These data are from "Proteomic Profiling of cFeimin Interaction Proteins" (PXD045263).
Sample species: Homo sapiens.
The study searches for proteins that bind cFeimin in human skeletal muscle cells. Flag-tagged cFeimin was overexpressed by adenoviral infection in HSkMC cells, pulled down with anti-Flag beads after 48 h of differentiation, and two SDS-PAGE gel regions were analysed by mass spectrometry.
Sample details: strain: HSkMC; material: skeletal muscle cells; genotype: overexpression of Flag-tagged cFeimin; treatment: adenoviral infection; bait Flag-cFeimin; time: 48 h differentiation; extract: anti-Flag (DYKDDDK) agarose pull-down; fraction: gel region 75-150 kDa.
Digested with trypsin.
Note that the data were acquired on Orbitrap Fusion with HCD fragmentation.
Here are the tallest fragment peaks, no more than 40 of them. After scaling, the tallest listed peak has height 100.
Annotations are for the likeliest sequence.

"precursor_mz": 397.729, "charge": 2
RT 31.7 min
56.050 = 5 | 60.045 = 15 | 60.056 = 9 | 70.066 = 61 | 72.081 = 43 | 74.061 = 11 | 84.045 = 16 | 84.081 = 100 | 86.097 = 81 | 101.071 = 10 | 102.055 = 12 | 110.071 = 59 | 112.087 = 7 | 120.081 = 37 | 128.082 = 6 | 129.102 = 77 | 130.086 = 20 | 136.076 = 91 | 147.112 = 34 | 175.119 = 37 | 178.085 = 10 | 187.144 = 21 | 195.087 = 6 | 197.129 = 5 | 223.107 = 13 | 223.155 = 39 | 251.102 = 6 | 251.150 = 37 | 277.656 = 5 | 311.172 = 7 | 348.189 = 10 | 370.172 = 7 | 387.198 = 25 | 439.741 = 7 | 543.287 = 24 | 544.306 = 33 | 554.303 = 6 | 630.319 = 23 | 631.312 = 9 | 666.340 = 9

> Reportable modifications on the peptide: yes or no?
No, nothing to report.

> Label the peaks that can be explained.
147.11 is y1 +K | 348.19 is y3 +NS | 544.31 is y5 +PV | 251.15 is b2 +HL | 129.10 is y1-H2O | 130.09 is y1-NH3 | 631.31 is b6-NH3 | 223.16 is a2 | 197.13 is PV internal | 311.17 is PVN internal | 60.05 is imm S | 70.07 is imm P | 72.08 is imm V | 84.08 is imm K-NH3 | 86.10 is imm L/I | 110.07 is imm H

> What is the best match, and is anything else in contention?
HLPVNSK
Posterior probability: 0.85
Not ruled out: something unlisted 0.15

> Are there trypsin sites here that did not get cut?
Missed cleavages: none.